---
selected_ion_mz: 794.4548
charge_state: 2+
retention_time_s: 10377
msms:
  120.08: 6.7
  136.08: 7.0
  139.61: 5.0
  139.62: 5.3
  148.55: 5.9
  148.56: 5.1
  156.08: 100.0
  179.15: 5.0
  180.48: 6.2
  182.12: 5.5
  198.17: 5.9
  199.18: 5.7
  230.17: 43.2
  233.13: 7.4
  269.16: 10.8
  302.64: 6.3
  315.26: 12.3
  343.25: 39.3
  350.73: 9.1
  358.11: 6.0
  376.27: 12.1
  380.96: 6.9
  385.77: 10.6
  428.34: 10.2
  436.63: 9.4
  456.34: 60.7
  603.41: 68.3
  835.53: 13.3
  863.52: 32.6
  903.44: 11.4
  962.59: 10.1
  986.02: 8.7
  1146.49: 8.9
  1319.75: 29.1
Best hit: (tmt)-LIFPYVELDLH [99%]
Modified residues: a TMT 6/10/11-plex tag on the N-terminus | Formula: C75[13C]4H119N14[15N]O19 | Precursor mass error: +2.5 ppm | Intensity explained: 75% | Cleavages seen: 7 of 10 | Species: Homo sapiens | Observed mass: 1586.895 Da | Peptide ends: one end was not made by the enzyme
Fragment matches:
m/z 120.08: imm(F)
m/z 136.08: imm(Y)
m/z 156.08: y1
m/z 230.17: whole tag
m/z 269.16: y2
m/z 315.26: a1
m/z 343.25: b1
m/z 428.34: a2
m/z 456.34: b2
m/z 603.41: b3
m/z 835.53: a5
m/z 863.52: b5
m/z 962.59: b6
m/z 1319.75: b9

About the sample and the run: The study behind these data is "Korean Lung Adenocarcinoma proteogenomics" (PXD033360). The sample comes from Homo sapiens. The sample: material: lung tissue; clinical group: never-smoker lung adenocarcinoma without EGFR or ALK alteration; extract: tryptic peptides, high-pH reversed-phase fraction, global proteome; fraction: 12. Digest: trypsin. Recorded with HCD fragmentation (instrument: Q Exactive).